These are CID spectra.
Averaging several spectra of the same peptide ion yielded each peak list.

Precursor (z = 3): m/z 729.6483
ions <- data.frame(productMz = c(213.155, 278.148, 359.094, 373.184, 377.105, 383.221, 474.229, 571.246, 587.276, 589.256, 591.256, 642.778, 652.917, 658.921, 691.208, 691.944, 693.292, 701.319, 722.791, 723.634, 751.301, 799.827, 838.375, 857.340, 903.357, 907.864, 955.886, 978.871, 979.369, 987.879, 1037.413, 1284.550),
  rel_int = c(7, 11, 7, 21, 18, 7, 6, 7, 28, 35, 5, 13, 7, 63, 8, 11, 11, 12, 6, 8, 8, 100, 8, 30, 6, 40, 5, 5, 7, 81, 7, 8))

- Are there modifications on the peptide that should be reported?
  Yes, modified as follows: carbamidomethylation on C3 and carbamidomethylation on C8.

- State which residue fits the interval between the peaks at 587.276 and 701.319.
  The difference is 114.043, which corresponds to asparagine (N), residue mass 114.043.

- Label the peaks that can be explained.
  278.148: y2+, 587.276: y5+, 701.319: y6+, 838.375: y7+, 1284.550: y11+, 642.778: y11++, 722.791: y12++, 751.301: y13++, 799.827: y14++, 857.340: y15++, 907.864: y16++, 987.879: y17++, 658.921: y17+++, 1037.413: y18++, 691.944: y18+++, 213.155: b2+, 373.184: b3+, 474.229: b4+, 589.256: b5+, 903.357: b8+, 978.871: y17-H2O++, 979.369: y17-NH3++, 571.246: b5-H2O+, 723.634: parent-H2O+++, 359.094: int C(cam)TD-H2O, 377.105: int C(cam)TD

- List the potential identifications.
  LVC(cam)TDPGC(cam)PDAYHNPPDMK
P(correct): 99%
Close rivals: none found